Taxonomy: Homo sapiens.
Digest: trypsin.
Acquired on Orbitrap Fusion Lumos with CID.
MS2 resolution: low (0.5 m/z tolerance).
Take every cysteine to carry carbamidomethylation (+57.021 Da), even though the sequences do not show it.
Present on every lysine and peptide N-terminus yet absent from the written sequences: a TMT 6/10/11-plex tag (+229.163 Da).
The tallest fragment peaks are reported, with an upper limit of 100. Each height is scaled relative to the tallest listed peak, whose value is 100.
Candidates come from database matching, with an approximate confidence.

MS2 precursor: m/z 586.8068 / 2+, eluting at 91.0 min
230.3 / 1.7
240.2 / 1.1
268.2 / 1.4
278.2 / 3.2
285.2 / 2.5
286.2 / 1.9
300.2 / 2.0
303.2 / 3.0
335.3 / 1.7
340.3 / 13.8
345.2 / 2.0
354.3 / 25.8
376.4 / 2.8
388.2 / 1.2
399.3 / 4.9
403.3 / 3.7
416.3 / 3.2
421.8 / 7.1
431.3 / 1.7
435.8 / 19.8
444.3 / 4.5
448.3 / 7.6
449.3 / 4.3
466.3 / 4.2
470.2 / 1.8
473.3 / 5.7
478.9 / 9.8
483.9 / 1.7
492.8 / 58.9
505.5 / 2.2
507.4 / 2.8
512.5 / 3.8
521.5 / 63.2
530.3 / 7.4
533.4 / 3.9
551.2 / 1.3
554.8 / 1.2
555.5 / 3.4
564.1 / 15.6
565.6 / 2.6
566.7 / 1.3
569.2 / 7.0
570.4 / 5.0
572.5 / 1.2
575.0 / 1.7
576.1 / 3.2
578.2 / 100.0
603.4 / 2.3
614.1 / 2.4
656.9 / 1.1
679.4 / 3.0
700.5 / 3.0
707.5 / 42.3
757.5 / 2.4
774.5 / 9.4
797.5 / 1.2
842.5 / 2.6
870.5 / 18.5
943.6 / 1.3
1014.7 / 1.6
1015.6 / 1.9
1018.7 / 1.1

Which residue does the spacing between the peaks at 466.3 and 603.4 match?
The gap comes to 137.1. The residue that fits is histidine (H), residue mass 137.1.

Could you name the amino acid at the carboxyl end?
Residue: leucine or isoleucine (L/I).

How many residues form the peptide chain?
The peptide is 8 residues long.

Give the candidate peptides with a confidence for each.
WGPHYNGL
Est. probability: 99%

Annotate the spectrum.
  285.2 y3-H2O
  303.2 y3
  354.3 b4++
  416.3 b1
  435.8 b5++
  448.3 y4-H2O
  466.3 y4
  473.3 b2
  492.8 b6++
  521.5 b7++
  570.4 b3
  578.2 precursor-H2O++
  603.4 y5
  679.4 a4
  700.5 y6
  707.5 b4
  757.5 y7
  842.5 a5
  870.5 b5